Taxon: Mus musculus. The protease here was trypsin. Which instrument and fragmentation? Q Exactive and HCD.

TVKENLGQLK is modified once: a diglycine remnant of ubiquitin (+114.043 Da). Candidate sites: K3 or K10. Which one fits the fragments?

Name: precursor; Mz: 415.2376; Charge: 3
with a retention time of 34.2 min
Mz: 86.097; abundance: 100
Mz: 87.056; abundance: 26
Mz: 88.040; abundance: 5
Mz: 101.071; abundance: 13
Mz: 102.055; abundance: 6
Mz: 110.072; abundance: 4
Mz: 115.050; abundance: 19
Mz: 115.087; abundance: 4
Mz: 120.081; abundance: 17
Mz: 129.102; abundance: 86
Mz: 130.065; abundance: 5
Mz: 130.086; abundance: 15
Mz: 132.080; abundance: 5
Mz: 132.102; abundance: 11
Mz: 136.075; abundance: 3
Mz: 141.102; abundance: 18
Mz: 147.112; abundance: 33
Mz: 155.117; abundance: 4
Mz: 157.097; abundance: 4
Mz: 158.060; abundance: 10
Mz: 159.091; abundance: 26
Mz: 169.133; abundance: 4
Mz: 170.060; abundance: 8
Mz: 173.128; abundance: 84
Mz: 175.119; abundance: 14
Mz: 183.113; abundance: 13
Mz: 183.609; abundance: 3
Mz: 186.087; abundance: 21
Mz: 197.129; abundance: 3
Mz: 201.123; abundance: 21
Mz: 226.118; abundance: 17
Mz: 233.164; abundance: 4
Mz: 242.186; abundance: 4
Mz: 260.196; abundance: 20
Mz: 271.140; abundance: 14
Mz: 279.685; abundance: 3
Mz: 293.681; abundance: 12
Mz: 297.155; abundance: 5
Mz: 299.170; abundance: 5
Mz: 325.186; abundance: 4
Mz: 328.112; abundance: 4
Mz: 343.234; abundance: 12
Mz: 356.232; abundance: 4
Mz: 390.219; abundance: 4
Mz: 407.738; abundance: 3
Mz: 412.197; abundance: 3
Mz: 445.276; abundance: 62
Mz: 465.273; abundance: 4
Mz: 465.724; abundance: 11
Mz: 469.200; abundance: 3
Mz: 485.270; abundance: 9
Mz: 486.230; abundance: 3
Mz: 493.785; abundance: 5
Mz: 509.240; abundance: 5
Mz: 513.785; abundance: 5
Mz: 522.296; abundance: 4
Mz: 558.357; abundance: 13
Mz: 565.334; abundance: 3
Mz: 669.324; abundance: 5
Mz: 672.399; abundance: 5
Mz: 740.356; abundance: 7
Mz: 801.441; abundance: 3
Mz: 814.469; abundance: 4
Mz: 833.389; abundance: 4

The modification is assigned to K3: TVK[+114.0429]ENLGQLK. The modification must be on K3, not on K10, to fit y1 at 147.112, y2 at 260.196 and y4 at 445.276.

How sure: 99%
Annotated peaks: 147.112 is y1, 260.196 is y2, 445.276 is y4, 558.357 is y5, 279.685 is y5^2, 672.399 is y6, 801.441 is y7, 522.296 is y8^2, 201.123 is b2, 129.102 is y1-H2O, 130.086 is y1-NH3, 242.186 is y2-H2O, 513.785 is y8-NH3^2, 183.113 is b2-H2O, 669.324 is b5-NH3, 173.128 is a2, 186.087 is internal GQ, 299.170 is internal LGQ, 486.230 is internal K[+114.0429]EN, 86.097 is imm. L/I, 87.056 is imm. N, 101.071 is imm. Q, 102.055 is imm. E